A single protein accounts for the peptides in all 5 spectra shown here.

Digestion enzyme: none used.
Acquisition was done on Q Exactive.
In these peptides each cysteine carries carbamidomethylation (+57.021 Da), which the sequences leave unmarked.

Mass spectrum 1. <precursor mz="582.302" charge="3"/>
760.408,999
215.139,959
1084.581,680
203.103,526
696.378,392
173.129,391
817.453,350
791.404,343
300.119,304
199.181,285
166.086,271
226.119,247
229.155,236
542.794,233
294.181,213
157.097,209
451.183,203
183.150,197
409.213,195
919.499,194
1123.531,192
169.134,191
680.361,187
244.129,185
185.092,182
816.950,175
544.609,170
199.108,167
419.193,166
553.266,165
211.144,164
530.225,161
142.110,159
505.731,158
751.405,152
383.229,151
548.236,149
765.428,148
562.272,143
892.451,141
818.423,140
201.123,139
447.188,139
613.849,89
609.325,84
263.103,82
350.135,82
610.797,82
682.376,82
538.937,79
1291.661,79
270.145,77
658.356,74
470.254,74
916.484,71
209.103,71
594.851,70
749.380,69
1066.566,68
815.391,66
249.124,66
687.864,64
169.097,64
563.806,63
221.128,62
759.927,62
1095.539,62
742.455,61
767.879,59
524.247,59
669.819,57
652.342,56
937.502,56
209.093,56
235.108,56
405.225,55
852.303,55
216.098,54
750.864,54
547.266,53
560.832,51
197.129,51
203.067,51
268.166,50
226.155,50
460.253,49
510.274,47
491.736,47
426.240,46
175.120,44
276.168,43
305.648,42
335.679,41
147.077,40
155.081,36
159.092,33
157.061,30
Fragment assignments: 166.086 (y1 +F), 294.181 (y2 +K), 409.213 (y3 +D), 609.325 (y5 +SL), 680.361 (y6 +A), 916.484 (y8 +VH), 1084.581 (y10 +PA), 542.794 (y10 2+), 767.879 (y14 2+), 544.609 (y15 3+ +P), 211.144 (b2 +LP), 1066.566 (y10-H2O), 183.150 (a2)
Interpretation: LPSDFTPAVHASLDKF - 0.99

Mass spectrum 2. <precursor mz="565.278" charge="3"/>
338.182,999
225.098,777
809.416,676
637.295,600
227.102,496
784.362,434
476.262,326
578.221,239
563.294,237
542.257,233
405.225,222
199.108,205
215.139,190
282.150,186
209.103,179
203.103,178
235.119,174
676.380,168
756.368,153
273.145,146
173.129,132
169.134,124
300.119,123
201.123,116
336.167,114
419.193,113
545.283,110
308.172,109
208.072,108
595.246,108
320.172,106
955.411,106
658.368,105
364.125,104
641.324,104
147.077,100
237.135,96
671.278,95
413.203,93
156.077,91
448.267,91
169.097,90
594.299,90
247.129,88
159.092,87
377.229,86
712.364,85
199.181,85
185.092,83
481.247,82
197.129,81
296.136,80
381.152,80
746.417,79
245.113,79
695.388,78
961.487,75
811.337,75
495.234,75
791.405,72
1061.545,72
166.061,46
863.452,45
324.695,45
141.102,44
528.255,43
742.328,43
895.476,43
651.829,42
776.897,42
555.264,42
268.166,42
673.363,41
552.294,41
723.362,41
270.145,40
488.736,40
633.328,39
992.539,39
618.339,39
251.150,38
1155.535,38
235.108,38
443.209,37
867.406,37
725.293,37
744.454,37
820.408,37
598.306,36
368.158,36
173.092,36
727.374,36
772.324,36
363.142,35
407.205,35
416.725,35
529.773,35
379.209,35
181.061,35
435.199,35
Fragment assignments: 247.129 (y2 +LD), 542.257 (y5 +HAS), 641.324 (y6 +V), 712.364 (y7 +A), 809.416 (y8 +P), 225.098 (b2 +SH), 338.182 (b3 +L), 637.295 (b6 +PSD), 784.362 (b7 +F), 443.209 (b8 2+ +T), 791.405 (y8-H2O), 320.172 (b3-H2O), 867.406 (b8-H2O), 756.368 (a7), 268.166 (PAV internal), 270.145 (TPA internal), 296.136 (HAS internal), 300.119 (PSD internal), 308.172 (AVH internal), 379.209 (AVHA internal), 405.225 (PAVH internal), 413.203 (LPSD internal), 476.262 (PAVHA internal), 563.294 (PAVHAS internal)
Interpretation: SHLPSDFTPAVHASLD - 0.99

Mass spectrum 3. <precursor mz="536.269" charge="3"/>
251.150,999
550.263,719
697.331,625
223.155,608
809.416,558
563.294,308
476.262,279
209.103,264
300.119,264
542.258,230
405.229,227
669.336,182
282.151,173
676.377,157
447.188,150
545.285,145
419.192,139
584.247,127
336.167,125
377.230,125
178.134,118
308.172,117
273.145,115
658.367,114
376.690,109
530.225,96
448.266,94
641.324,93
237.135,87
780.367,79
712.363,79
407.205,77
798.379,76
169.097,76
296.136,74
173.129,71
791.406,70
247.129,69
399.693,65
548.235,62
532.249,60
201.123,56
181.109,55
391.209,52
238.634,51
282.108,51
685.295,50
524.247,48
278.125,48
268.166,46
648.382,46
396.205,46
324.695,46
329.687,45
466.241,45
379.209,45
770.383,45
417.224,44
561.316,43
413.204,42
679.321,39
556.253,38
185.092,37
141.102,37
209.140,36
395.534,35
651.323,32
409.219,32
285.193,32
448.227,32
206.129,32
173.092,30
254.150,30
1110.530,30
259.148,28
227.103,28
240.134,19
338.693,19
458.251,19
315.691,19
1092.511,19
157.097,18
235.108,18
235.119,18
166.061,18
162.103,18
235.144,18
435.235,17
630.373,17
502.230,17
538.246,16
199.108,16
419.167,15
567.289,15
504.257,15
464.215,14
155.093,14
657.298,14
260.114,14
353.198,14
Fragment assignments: 247.129 (y2 +LD), 542.258 (y5 +HAS), 641.324 (y6 +V), 712.363 (y7 +A), 809.416 (y8 +P), 251.150 (b2 +HL), 435.235 (b4 +PS), 550.263 (b5 +D), 697.331 (b6 +F), 798.379 (b7 +T), 399.693 (b7 2+), 524.247 (y5-H2O), 791.406 (y8-H2O), 396.205 (y8-H2O 2+), 417.224 (b4-H2O), 532.249 (b5-H2O), 679.321 (b6-H2O), 780.367 (b7-H2O), 223.155 (a2), 669.336 (a6), 770.383 (a7), 141.102 (PA-CO internal), 157.097 (PS-CO internal), 169.097 (PA internal), 173.129 (SL-CO internal), 181.109 (HA-CO internal), 185.092 (PS internal), 199.108 (TP internal), 201.123 (SL internal), 209.103 (HA internal), 209.140 (VH-CO internal), 237.135 (VH internal), 268.166 (PAV internal), 278.125 (HAS-H2O internal), 282.108 (PSD-H2O internal), 296.136 (HAS internal), 300.119 (PSD internal), 308.172 (AVH internal), 379.209 (AVHA internal), 409.219 (HASL internal), 413.204 (LPSD internal), 447.188 (PSDF internal), 476.262 (PAVHA internal), 548.235 (PSDFT internal), 563.294 (PAVHAS internal)
Interpretation: HLPSDFTPAVHASLD - 0.99

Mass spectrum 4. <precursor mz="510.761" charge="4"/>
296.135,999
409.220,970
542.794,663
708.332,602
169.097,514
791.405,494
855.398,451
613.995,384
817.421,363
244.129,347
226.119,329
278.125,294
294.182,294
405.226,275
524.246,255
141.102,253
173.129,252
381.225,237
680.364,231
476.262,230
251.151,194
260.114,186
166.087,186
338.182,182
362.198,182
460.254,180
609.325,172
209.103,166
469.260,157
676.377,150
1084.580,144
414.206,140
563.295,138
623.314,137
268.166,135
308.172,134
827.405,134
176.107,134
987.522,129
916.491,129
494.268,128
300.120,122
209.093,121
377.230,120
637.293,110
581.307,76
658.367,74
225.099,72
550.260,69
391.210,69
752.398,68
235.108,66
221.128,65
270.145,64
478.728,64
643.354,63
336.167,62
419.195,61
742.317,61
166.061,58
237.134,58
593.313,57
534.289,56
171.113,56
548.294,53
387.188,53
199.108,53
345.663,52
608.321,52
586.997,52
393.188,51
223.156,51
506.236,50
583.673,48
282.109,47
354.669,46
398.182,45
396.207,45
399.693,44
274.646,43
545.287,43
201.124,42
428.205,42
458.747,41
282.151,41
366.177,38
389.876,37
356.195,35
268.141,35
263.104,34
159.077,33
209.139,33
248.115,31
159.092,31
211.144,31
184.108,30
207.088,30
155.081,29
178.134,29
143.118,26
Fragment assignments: 166.087 (y1 +F), 294.182 (y2 +K), 609.325 (y5 +SLD), 680.364 (y6 +A), 817.421 (y7 +H), 916.491 (y8 +V), 458.747 (y8 2+), 987.522 (y9 +A), 494.268 (y9 2+), 1084.580 (y10 +P), 542.794 (y10 2+), 362.198 (y10 3+), 159.077 (b2 +AS), 296.135 (b3 +H), 409.220 (b4 +L), 708.332 (b7 +PSD), 354.669 (b7 2+), 855.398 (b8 +F), 428.205 (b8 2+), 478.728 (b9 2+ +T), 278.125 (b3-H2O), 391.210 (b4-H2O), 345.663 (b7-H2O 2+), 419.195 (b8-H2O 2+), 268.141 (a3), 381.225 (a4), 827.405 (a8), 141.102 (PA-CO internal), 143.118 (AV-CO internal), 169.097 (PA internal), 171.113 (AV internal), 173.129 (SL-CO internal), 199.108 (TP internal), 201.124 (SL internal), 207.088 (SH-H2O internal), 209.103 (HA internal), 209.139 (VH-CO internal), 211.144 (LP internal), 223.156 (HL-CO internal), 225.099 (SH internal), 235.108 (DF-CO internal), 237.134 (VH internal), 244.129 (DK internal), 251.151 (HL internal), 263.104 (DF internal), 268.166 (PAV internal), 270.145 (TPA internal), 282.109 (PSD-H2O internal), 300.120 (PSD internal), 308.172 (AVH internal), 338.182 (SHL internal), 387.188 (ASLD internal), 405.226 (PAVH internal), 476.262 (PAVHA internal), 563.295 (PAVHAS internal)
Interpretation: ASHLPSDFTPAVHASLDKF - 0.99

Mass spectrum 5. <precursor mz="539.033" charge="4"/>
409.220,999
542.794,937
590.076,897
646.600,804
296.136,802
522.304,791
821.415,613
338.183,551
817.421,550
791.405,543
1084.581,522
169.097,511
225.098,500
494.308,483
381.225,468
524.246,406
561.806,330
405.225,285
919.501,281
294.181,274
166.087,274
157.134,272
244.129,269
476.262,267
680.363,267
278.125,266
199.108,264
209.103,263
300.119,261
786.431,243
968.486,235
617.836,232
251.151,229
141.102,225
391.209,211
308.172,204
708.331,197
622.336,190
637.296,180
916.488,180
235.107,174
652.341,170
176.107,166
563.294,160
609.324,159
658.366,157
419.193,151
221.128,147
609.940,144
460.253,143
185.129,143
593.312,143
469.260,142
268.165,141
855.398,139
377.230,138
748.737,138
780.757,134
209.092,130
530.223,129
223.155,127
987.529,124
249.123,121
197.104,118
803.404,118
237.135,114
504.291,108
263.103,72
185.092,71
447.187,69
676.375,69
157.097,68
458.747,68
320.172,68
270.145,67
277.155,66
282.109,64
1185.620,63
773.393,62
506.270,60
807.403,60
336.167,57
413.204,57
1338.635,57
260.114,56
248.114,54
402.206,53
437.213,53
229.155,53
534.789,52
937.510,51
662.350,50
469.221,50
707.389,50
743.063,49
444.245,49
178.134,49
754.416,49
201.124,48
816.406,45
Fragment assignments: 166.087 (y1 +F), 294.181 (y2 +K), 609.324 (y5 +SLD), 680.363 (y6 +A), 817.421 (y7 +H), 916.488 (y8 +V), 458.747 (y8 2+), 987.529 (y9 +A), 1084.581 (y10 +P), 542.794 (y10 2+), 1185.620 (y11 +T), 593.312 (y11 2+), 185.129 (b2 +LA), 409.220 (b4 +SH), 522.304 (b5 +L), 821.415 (b8 +PSD), 968.486 (b9 +F), 816.406 (b16 2+), 277.155 (y2-NH3), 662.350 (y6-H2O), 391.209 (b4-H2O), 504.291 (b5-H2O), 803.404 (b8-H2O), 402.206 (b8-H2O 2+), 807.403 (b16-H2O 2+), 157.134 (a2), 381.225 (a4), 494.308 (a5), 268.165 (PAV internal), 270.145 (TPA internal), 278.125 (ASH-H2O internal), 282.109 (PSD-H2O internal), 296.136 (ASH internal), 300.119 (PSD internal), 308.172 (AVH internal), 320.172 (SHL-H2O internal), 338.183 (SHL internal), 405.225 (PAVH internal), 413.204 (LPSD internal), 444.245 (SLDK internal), 447.187 (PSDF internal), 476.262 (PAVHA internal), 563.294 (PAVHAS internal)
Interpretation: LASHLPSDFTPAVHASLDKF - 0.99

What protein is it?
Hemoglobin subunit alpha (HBA, P01966, Bos taurus).

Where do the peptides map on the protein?
LASHLPSDFTPAVHASLDKF (110-129), ASHLPSDFTPAVHASLDKF (111-129), SHLPSDFTPAVHASLD (112-127), HLPSDFTPAVHASLD (113-127), LPSDFTPAVHASLDKF (114-129).

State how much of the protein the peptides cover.
14% (20 of 142 residues).